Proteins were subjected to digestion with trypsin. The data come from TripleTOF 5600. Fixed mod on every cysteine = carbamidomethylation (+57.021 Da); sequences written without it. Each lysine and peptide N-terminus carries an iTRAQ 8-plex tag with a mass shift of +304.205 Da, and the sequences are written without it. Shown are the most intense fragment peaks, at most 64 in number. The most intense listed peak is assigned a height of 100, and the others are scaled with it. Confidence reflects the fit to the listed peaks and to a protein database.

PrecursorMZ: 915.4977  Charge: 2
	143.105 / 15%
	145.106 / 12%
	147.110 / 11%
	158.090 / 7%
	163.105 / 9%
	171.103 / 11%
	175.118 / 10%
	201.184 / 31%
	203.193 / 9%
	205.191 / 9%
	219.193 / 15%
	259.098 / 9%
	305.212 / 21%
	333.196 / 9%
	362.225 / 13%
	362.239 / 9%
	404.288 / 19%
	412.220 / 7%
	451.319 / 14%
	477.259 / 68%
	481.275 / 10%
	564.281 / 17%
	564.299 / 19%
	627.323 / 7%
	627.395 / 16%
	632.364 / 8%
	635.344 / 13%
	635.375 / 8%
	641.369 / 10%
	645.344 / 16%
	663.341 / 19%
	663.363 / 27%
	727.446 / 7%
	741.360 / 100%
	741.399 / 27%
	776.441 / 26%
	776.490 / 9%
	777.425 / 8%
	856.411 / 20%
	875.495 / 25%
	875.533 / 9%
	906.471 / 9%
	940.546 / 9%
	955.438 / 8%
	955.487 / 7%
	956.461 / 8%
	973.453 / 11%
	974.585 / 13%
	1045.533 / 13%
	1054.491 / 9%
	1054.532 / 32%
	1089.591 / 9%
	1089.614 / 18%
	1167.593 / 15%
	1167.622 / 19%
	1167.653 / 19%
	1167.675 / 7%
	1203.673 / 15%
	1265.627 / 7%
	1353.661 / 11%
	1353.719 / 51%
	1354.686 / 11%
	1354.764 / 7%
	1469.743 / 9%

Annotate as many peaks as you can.
y1 +R 175.118
y5 627.323
y6 +N 741.360
y7 +D 856.411
y9 +VV 1054.532
y10 +I 1167.622
y12 +SV 1353.719
b1 +G 362.239
b2 +D 477.259
b3 +S 564.299
b4 +V 663.363
b5 +I 776.441
b7 +VV 974.585
b8 +D 1089.614
b9 +N 1203.673
y1-NH3 158.090
b4-H2O 645.344
prec-H2O^2+ 906.471
intact tag 305.212

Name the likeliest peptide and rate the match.
GDSVIVVDNFFTGR
Posterior probability: 99%

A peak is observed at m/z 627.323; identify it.
The annotation at m/z 627.323 is y5, which stands for the last 5 residues (FFTGR), charge 1+.